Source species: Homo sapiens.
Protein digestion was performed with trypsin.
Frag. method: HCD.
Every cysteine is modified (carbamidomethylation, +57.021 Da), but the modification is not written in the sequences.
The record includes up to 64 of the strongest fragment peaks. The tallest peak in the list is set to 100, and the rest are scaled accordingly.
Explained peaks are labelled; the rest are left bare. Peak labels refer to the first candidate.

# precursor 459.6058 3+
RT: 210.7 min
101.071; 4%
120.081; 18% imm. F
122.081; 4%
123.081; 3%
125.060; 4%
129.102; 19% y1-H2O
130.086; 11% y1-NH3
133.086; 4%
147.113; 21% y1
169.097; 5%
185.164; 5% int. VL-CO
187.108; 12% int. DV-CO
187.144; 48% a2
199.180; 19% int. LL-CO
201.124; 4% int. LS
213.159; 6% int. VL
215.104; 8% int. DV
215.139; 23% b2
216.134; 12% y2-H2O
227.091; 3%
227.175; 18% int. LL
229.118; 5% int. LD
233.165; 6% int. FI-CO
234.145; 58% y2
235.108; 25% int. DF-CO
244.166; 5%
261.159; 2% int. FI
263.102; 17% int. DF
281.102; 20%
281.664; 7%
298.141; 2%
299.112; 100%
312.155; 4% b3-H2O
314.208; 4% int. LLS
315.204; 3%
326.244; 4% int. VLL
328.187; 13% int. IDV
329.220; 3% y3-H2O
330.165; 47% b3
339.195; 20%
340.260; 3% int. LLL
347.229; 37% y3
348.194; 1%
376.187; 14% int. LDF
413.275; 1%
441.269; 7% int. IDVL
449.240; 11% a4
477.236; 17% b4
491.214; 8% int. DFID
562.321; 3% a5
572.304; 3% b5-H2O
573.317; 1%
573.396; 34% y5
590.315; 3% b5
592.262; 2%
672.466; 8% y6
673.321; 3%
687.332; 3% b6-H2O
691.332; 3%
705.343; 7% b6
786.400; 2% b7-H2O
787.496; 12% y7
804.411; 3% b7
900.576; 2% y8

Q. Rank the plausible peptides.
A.
1) TLDFIDVLLLSK 99%